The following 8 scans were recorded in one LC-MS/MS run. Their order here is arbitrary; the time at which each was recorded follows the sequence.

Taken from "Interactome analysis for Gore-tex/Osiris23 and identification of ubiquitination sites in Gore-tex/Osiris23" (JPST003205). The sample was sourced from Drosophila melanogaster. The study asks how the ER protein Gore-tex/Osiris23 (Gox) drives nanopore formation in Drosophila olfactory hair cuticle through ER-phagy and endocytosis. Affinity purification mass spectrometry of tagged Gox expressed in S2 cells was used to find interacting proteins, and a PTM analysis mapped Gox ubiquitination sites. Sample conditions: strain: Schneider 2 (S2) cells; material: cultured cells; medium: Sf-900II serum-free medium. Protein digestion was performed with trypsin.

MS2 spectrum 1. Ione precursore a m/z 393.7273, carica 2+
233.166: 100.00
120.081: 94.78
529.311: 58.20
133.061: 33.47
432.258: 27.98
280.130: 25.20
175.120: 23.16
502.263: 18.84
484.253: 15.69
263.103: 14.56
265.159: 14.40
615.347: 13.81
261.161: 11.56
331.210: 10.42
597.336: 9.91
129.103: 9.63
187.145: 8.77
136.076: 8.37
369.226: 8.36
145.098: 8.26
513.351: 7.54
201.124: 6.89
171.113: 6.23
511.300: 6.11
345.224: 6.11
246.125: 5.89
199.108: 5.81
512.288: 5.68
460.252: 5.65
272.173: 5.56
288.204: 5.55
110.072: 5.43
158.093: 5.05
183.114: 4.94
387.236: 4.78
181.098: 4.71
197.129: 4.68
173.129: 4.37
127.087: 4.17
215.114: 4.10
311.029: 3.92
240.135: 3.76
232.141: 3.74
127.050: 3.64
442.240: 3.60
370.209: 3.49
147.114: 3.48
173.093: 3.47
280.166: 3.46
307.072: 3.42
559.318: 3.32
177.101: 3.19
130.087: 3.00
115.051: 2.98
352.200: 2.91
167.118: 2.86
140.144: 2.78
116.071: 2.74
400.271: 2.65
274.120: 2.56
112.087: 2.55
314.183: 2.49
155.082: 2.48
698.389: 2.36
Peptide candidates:
  GSLPTVGR, 99%
Labelled peaks:
m/z 175.120: y1 +R
m/z 232.141: y2 +G
m/z 331.210: y3 +V
m/z 432.258: y4 +T
m/z 529.311: y5 +P
m/z 265.159: y5²⁺
m/z 158.093: y1-NH3
m/z 215.114: y2-NH3
m/z 314.183: y3-NH3
m/z 511.300: y5-H2O
m/z 512.288: y5-NH3
m/z 127.050: b2-H2O
m/z 240.135: b3-H2O
m/z 112.087: R-NH3 immonium
Recorded at 22.4 min

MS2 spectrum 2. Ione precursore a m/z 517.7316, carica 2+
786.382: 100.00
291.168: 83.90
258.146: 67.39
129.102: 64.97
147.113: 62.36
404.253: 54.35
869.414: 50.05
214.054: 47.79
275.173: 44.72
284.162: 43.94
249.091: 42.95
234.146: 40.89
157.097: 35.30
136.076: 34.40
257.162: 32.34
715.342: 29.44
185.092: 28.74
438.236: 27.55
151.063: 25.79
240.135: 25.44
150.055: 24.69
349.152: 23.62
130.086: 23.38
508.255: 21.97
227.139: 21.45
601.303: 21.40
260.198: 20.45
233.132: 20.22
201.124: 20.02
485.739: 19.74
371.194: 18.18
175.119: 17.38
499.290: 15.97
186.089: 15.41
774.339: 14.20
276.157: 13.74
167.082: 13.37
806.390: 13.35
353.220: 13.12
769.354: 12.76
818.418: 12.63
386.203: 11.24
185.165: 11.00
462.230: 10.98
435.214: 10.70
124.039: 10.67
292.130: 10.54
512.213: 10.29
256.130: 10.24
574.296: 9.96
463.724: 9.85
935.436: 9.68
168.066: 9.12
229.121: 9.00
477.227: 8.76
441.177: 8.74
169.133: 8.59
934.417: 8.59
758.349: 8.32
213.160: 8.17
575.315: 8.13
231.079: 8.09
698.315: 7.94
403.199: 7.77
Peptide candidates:
  TM[+15.9949]ANYYQK, 90%
Labelled peaks:
m/z 147.113: y1 +K
m/z 275.173: y2 +Q
m/z 438.236: y3 +Y
m/z 601.303: y4 +Y
m/z 715.342: y5 +N
m/z 786.382: y6 +A
m/z 249.091: b2 +TM[+15.9949]
m/z 129.102: y1-H2O
m/z 130.086: y1-NH3
m/z 257.162: y2-H2O
m/z 258.146: y2-NH3
m/z 698.315: y5-NH3
m/z 769.354: y6-NH3
m/z 869.414: y7-CH4SO
m/z 185.092: b2-CH4SO
m/z 231.079: b2-H2O
m/z 256.130: b3-CH4SO
m/z 292.130: a3
m/z 485.739: prec-CH4SO²⁺
m/z 349.152: int(ANY)
m/z 441.177: int(NYY)
m/z 512.213: int(ANYY)
m/z 136.076: Y immonium
Recorded at 15.4 min

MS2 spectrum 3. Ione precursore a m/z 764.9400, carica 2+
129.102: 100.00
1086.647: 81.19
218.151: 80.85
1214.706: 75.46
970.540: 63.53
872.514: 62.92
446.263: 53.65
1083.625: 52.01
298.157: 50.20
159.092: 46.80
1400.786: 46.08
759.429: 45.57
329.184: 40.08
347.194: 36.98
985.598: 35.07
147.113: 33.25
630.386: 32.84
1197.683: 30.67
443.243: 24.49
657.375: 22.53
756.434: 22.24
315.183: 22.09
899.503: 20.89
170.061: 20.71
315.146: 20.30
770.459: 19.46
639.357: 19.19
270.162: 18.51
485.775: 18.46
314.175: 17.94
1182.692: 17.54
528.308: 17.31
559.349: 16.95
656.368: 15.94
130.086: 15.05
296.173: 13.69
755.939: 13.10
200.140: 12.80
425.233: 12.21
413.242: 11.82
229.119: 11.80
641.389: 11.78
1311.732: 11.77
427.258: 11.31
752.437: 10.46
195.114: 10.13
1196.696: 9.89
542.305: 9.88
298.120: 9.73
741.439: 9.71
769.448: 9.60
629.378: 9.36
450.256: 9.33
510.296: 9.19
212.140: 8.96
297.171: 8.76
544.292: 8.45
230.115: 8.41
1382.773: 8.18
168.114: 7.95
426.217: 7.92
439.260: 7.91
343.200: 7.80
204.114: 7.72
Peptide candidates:
  KWQTLIEAIVEAK, 99%
Labelled peaks:
m/z 147.113: y1 +K
m/z 218.151: y2 +A
m/z 347.194: y3 +E
m/z 446.263: y4 +V
m/z 559.349: y5 +I
m/z 630.386: y6 +A
m/z 759.429: y7 +E
m/z 872.514: y8 +I
m/z 985.598: y9 +L
m/z 1086.647: y10 +T
m/z 1214.706: y11 +Q
m/z 1400.786: y12 +W
m/z 315.183: b2 +KW
m/z 443.243: b3 +Q
m/z 544.292: b4 +T
m/z 657.375: b5 +L
m/z 770.459: b6 +I
m/z 899.503: b7 +E
m/z 450.256: b7²⁺
m/z 970.540: b8 +A
m/z 485.775: b8²⁺
m/z 1083.625: b9 +I
m/z 1182.692: b10 +V
m/z 1311.732: b11 +E
m/z 656.368: b11²⁺
m/z 1382.773: b12 +A
m/z 129.102: y1-H2O
m/z 130.086: y1-NH3
m/z 200.140: y2-H2O
m/z 329.184: y3-H2O
m/z 1196.696: y11-H2O
m/z 1197.683: y11-NH3
m/z 297.171: b2-H2O
m/z 298.157: b2-NH3
m/z 425.233: b3-H2O
m/z 426.217: b3-NH3
m/z 629.378: a5
m/z 755.939: prec-H2O²⁺
m/z 756.434: prec-NH3²⁺
m/z 229.119: int(VE)
m/z 230.115: int(QT)
m/z 314.175: int(IEA)
m/z 315.146: int(WQ)
m/z 343.200: int(QTL)
m/z 413.242: int(EAIV)
m/z 427.258: int(LIEA)
m/z 159.092: W immonium
Recorded at 40.2 min

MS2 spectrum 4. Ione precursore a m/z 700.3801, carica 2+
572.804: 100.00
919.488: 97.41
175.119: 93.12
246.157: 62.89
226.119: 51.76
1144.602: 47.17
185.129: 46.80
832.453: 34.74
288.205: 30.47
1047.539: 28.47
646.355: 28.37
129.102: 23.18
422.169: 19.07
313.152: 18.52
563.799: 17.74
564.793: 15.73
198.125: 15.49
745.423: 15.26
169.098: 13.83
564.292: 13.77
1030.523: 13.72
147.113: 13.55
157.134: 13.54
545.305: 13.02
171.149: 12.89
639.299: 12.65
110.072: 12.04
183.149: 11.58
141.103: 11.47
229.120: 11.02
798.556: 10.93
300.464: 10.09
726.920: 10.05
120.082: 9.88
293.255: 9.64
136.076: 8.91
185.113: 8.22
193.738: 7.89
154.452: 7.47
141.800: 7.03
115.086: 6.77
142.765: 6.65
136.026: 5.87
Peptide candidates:
  LAAPQSSVTLADAR, 99%
Labelled peaks:
m/z 175.119: y1 +R
m/z 246.157: y2 +A
m/z 545.305: y5 +LAD
m/z 646.355: y6 +T
m/z 745.423: y7 +V
m/z 832.453: y8 +S
m/z 919.488: y9 +S
m/z 1047.539: y10 +Q
m/z 1144.602: y11 +P
m/z 572.804: y11²⁺
m/z 185.129: b2 +LA
m/z 1030.523: y10-NH3
m/z 563.799: y11-H2O²⁺
m/z 564.292: y11-NH3²⁺
m/z 157.134: a2
m/z 141.103: int(AP-CO)
m/z 169.098: int(AP)
m/z 198.125: int(PQ-CO)
m/z 226.119: int(PQ)
m/z 313.152: int(PQS)
m/z 564.793: y11-NH3²⁺+i
Recorded at 28.4 min

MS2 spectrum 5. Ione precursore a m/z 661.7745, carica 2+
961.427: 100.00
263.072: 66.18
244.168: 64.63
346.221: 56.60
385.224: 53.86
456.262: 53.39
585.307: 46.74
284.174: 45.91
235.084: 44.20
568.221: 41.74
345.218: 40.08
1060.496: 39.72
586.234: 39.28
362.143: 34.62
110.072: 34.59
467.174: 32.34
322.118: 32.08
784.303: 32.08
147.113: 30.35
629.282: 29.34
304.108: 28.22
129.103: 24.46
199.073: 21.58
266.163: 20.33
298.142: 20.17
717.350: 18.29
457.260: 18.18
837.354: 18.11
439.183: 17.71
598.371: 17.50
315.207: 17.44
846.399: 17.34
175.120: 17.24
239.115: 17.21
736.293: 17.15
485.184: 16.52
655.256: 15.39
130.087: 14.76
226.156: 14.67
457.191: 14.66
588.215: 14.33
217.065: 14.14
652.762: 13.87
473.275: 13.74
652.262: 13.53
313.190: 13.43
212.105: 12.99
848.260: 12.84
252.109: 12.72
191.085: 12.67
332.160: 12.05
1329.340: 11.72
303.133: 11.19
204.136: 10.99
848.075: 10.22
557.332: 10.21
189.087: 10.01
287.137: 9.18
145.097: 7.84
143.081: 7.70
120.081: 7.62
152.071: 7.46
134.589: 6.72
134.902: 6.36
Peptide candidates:
  M[+15.9949]DVDEEDSAAPK, 99%
Labelled peaks:
m/z 147.113: y1 +K
m/z 244.168: y2 +P
m/z 315.207: y3 +A
m/z 473.275: y5 +SA
m/z 717.350: y7 +ED
m/z 846.399: y8 +E
m/z 961.427: y9 +D
m/z 1060.496: y10 +V
m/z 263.072: b2 +M[+15.9949]D
m/z 362.143: b3 +V
m/z 129.103: y1-H2O
m/z 130.087: y1-NH3
m/z 226.156: y2-H2O
m/z 199.073: b2-CH4SO
m/z 298.142: b3-CH4SO
m/z 588.215: b5-H2O
m/z 652.762: prec-H2O²⁺
Recorded at 15.7 min

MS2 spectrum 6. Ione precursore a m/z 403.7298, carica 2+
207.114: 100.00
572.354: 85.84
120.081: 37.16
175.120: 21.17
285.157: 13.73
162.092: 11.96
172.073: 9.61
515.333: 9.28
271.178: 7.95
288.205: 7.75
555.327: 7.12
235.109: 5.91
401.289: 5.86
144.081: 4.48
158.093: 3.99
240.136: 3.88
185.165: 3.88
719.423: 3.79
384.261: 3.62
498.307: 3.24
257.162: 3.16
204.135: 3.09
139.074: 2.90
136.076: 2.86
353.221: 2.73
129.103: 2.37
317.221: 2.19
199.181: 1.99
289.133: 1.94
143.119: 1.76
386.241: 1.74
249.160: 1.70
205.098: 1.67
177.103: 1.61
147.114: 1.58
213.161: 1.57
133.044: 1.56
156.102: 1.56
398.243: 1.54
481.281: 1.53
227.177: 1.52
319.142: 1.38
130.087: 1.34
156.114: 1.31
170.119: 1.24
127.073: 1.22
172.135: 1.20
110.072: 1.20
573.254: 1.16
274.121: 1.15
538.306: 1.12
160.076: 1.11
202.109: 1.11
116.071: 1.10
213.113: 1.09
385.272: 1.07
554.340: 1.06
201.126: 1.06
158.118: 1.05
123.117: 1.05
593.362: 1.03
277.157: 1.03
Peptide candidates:
  SFGNLLR, 99%
Labelled peaks:
m/z 175.120: y1 +R
m/z 288.205: y2 +L
m/z 401.289: y3 +L
m/z 515.333: y4 +N
m/z 572.354: y5 +G
m/z 719.423: y6 +F
m/z 235.109: b2 +SF
m/z 158.093: y1-NH3
m/z 271.178: y2-NH3
m/z 384.261: y3-NH3
m/z 498.307: y4-NH3
m/z 555.327: y5-NH3
m/z 274.121: b3-H2O
m/z 207.114: a2
m/z 172.073: int(GN)
m/z 177.103: int(FG-CO)
m/z 199.181: int(LL-CO)
m/z 205.098: int(FG)
m/z 227.177: int(LL)
m/z 285.157: int(GNL)
m/z 319.142: int(FGN)
m/z 398.243: int(GNLL)
m/z 120.081: F immonium
Recorded at 32.3 min

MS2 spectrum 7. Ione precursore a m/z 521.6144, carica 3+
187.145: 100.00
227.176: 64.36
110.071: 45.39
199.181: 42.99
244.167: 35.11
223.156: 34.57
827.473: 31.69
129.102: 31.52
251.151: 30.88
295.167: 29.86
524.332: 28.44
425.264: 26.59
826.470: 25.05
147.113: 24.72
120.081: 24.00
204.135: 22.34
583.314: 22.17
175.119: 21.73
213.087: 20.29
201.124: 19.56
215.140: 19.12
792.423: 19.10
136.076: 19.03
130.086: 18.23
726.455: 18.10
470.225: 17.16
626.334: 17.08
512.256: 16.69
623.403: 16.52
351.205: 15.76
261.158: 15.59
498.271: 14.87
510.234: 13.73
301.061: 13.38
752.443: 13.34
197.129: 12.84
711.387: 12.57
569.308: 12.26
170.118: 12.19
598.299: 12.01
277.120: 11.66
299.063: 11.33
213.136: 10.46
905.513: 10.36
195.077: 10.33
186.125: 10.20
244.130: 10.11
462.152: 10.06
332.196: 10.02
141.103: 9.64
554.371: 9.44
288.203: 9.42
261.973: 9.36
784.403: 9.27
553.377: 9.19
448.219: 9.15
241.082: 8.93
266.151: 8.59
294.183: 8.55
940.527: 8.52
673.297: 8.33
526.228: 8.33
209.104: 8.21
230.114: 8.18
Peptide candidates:
  TEHAALSTEVVHLR, 99%
Labelled peaks:
m/z 175.119: y1 +R
m/z 288.203: y2 +L
m/z 425.264: y3 +H
m/z 213.136: y3²⁺
m/z 524.332: y4 +V
m/z 623.403: y5 +V
m/z 752.443: y6 +E
m/z 940.527: y8 +ST
m/z 510.234: b5
m/z 213.087: b2-H2O
m/z 110.071: H immonium
Another precursor seems to contribute: HLAEFLANK/2 at m/z 521.79, with y1 147.113, b2 251.151, y2 261.158, y3 332.196, b5 598.299, b6 711.387, y8 905.513
Recorded at 27.6 min

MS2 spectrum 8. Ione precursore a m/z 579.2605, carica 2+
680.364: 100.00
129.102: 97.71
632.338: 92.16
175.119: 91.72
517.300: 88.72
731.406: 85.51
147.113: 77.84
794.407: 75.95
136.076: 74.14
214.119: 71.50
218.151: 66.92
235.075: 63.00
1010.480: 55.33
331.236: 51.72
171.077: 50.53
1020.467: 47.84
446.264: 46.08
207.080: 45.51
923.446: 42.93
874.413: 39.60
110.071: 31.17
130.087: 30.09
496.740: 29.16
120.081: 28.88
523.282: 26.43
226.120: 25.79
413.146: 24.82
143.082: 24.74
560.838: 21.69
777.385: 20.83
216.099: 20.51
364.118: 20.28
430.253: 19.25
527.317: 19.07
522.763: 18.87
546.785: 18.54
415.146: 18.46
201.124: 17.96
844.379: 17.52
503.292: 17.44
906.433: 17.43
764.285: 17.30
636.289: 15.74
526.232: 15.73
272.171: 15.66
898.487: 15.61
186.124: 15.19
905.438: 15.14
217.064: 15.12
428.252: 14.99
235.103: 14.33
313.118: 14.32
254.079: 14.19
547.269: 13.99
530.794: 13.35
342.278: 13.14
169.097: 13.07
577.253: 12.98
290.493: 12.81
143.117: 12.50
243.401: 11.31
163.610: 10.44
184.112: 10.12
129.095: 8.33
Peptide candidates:
  M[+15.9949]SENYADLAK, 99%
Labelled peaks:
m/z 147.113: y1 +K
m/z 218.151: y2 +A
m/z 331.236: y3 +L
m/z 446.264: y4 +D
m/z 517.300: y5 +A
m/z 680.364: y6 +Y
m/z 794.407: y7 +N
m/z 923.446: y8 +E
m/z 1010.480: y9 +S
m/z 235.075: b2 +M[+15.9949]S
m/z 364.118: b3 +E
m/z 129.102: y1-H2O
m/z 130.087: y1-NH3
m/z 201.124: y2-NH3
m/z 428.252: y4-H2O
m/z 777.385: y7-NH3
m/z 905.438: y8-H2O
m/z 496.740: y9-H2O²⁺
m/z 171.077: b2-CH4SO
m/z 217.064: b2-H2O
m/z 207.080: a2
m/z 136.076: Y immonium
m/z 906.433: y8-H2O+i
Recorded at 23.2 min